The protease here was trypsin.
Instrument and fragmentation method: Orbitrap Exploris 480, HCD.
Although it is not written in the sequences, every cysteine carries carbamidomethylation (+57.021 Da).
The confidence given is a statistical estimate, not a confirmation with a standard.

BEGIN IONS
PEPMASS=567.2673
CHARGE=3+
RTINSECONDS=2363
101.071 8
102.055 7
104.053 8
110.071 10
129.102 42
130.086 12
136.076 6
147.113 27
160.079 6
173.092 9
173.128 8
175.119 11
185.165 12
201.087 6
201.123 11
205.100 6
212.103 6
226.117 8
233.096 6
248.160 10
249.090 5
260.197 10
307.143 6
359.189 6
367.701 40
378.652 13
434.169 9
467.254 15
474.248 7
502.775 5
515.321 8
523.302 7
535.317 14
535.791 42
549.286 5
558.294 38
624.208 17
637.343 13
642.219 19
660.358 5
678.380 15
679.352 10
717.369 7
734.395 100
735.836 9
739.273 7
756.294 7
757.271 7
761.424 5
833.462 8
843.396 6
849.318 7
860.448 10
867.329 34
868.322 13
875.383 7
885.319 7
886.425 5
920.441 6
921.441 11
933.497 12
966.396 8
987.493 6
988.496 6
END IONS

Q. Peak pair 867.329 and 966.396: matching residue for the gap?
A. The gap equals 99.067 and corresponds to valine (V), which has a residue mass of 99.068.

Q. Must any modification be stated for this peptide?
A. No modification to report.

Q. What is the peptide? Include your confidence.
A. {"EMHEDPQVPNYGKR": "almost certain, 99%"}

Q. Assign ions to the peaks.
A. y6 734.395 | y6 2+ 367.701 | b7 867.329 | b5 642.219 | b5-H2O 624.208 | y5 637.343 | y1 175.119 | imm H 110.071 | b7 2+ 434.169 | y7 833.462 | imm M 104.053 | b8 966.396 | imm Q 101.071 | int(PQ) 226.117 | b7-H2O 849.318 | y4 523.302 | a1 102.055 | y6-NH3 717.369 | b6 739.273 | int(PN) 212.103 | y6-NH3 2+ 359.189 | a2 233.096 | imm Y 136.076